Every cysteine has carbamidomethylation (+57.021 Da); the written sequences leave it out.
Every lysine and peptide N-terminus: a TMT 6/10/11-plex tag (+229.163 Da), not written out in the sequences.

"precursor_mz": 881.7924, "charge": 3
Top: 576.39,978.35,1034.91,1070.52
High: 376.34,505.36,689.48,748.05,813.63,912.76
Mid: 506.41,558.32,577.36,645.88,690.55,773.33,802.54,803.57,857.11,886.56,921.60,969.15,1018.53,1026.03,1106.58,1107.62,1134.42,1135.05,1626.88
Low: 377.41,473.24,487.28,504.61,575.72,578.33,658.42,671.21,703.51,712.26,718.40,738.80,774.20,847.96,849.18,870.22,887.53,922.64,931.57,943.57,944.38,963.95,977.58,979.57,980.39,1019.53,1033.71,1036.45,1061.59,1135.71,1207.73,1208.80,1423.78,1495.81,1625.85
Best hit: ATAGQDLGYTTDAMSEILAEK - 99%
Molecular formula: C108[13C]8H189N25[15N]2O40S; Precursor error: +1.5 ppm; Cleavages seen: 16 of 20; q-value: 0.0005; Protein's organism: Paratrimastix pyriformis; Precursor neutral mass: 2642.355 Da; Cleavage: one end was not made by the enzyme; Order not fixed by the main ion series: A1-A3, G4-Q5, T11-D12
Peak assignments:
376.34,y1
377.41,y1 13C
473.24,b3
487.28,y2-H2O
505.36,y2
506.41,y2 13C
558.32,y3-H2O
576.39,y3
577.36,y3 13C
645.88,b11-H2O^2
658.42,b5
689.48,y4
690.55,y4 13C
703.51,b12-H2O^2
748.05,b13^2
773.33,b6
774.20,b6 13C
802.54,y5
803.57,y5 13C
813.63,b14^2
847.96,b15-H2O^2
857.11,b15^2
886.56,b7
887.53,b7 13C
912.76,b16-H2O^2
921.60,b16^2
931.57,y6
943.57,b8
944.38,b8 13C
978.35,b17^2
1018.53,y7
1019.53,y7 13C
1034.91,b18^2
1070.52,b19^2
1106.58,b9
1107.62,b9 13C
1207.73,b10
1208.80,b10 13C
1423.78,b12
1625.85,b14

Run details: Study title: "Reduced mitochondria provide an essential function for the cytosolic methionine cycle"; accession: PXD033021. The origin of the sample is Paratrimastix pyriformis. Recorded for this sample: material: cells; tmt channels: differential centrifugation subcellular fractions (LOPIT). Enzymatic digestion was performed using trypsin. Tandem mass spectra were obtained on Orbitrap Fusion by means of CID fragmentation. Fragment masses are of low resolution, good to about 0.5 m/z.